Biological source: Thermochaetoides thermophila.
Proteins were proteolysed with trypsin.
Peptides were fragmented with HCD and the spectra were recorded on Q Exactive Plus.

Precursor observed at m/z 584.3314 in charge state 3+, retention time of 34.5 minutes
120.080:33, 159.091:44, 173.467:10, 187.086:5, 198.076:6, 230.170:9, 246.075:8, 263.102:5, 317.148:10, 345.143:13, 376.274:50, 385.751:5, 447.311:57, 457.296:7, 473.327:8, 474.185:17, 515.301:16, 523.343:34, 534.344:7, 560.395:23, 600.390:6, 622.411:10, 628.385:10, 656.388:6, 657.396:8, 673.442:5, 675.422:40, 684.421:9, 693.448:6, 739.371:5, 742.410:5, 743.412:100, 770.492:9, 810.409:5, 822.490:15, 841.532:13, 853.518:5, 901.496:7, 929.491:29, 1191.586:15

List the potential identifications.
(tmt)-VADLDWFDLAK(tmt) (confident)

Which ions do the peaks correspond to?
743.412 b5 | 447.311 y2 | 376.274 y1 | 159.091 Imm-W | 675.422 y4 | 120.080 Imm-F | 929.491 b6 | 560.395 y3 | 515.301 b3 | 1191.586 b8 | 822.490 y5 | 628.385 b4 | 230.170 intact tag | 901.496 a6 | 600.390 a4 | 263.102 int FD

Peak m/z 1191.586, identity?
The identity of the m/z 1191.586 peak is b8: the first 8 residues (VADLDWFD), charge 1+.

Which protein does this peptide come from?
ATP-dependent RNA helicase (CTHT_0006600, G0RYG4, Chaetomium thermophilum), residues 481 to 491.

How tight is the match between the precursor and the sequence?
Using the theoretical m/z of 584.3308, one obtains an error of +0.9 ppm.

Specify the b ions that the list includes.
b3, b4, b5, b6 and b8.